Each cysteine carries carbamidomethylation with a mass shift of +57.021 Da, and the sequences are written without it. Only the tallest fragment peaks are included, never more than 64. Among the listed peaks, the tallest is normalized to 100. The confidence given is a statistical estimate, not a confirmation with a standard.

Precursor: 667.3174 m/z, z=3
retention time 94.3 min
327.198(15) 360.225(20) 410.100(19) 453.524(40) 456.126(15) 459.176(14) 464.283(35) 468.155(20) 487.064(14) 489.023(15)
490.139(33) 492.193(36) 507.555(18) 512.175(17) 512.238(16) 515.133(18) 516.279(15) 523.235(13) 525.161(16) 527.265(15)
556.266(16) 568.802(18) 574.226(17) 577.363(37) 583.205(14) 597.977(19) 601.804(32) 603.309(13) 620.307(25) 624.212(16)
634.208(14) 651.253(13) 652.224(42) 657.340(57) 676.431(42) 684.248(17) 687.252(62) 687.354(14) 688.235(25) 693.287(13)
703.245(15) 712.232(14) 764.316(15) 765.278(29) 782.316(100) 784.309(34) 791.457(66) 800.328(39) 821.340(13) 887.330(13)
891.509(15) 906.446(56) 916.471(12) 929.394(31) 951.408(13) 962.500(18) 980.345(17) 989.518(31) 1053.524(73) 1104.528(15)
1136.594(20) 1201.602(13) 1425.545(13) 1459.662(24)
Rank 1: EDNDVNLFM[Oxidation]DDVIFGLK 90%
Mods: oxidation on M9 | Mass error: +3.0 ppm | Matched intensity: 42% | Bonds covered: 7 of 16
Ion assignments: internal VNL at 327.20; internal VIF at 360.23; b4-H2O at 456.13; y4 at 464.28; internal FM[Oxidation]DD at 525.16; y9^2+ at 527.27; y5 at 577.36; y11^2+ at 657.34; y6 at 676.43; b6 at 687.25; b7-H2O at 782.32; y7 at 791.46; b7 at 800.33; b8-H2O at 929.39; y9-CH4SO at 989.52; y9 at 1053.52; y10-CH4SO at 1136.59

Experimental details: Enzyme used for proteolysis: trypsin. Data acquired on timsTOF Pro.